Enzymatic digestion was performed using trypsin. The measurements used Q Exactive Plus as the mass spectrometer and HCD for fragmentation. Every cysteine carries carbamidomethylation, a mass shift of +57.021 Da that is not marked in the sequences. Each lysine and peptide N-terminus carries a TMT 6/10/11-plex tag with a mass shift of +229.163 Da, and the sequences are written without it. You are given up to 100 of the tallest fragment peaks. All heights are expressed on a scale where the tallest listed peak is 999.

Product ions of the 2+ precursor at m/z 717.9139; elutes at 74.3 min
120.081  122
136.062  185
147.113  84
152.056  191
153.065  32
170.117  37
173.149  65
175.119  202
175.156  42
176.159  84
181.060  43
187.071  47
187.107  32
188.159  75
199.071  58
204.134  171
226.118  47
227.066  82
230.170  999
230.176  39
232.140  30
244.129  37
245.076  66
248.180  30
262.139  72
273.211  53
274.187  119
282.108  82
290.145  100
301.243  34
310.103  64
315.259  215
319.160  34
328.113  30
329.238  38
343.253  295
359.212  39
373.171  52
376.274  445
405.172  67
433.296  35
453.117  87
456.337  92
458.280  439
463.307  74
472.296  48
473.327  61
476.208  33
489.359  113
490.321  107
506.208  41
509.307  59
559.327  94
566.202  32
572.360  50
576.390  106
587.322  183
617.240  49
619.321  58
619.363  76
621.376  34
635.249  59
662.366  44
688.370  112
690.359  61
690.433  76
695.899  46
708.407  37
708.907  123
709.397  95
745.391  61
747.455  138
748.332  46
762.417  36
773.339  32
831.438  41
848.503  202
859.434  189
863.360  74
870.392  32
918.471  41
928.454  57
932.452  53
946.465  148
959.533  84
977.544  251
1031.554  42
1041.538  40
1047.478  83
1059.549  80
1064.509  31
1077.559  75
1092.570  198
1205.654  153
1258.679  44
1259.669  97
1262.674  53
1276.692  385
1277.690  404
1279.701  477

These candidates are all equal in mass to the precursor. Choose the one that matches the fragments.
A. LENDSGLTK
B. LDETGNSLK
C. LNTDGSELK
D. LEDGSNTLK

(B)

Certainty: confident
Peak assignments: 230.170 -> intact tag, 315.259 -> a1, 343.253 -> b1, 376.274 -> y1, 458.280 -> b2, 489.359 -> y2, 559.327 -> a3, 576.390 -> y3, 587.322 -> b3, 688.370 -> b4, 690.433 -> y4, 708.907 -> parent-H2O++, 709.397 -> parent-NH3++, 745.391 -> b5, 747.455 -> y5, 831.438 -> a6, 848.503 -> y6, 859.434 -> b6, 918.471 -> a7, 928.454 -> b7-H2O, 946.465 -> b7, 959.533 -> y7-H2O, 977.544 -> y7, 1031.554 -> a8, 1041.538 -> b8-H2O, 1059.549 -> b8, 1092.570 -> y8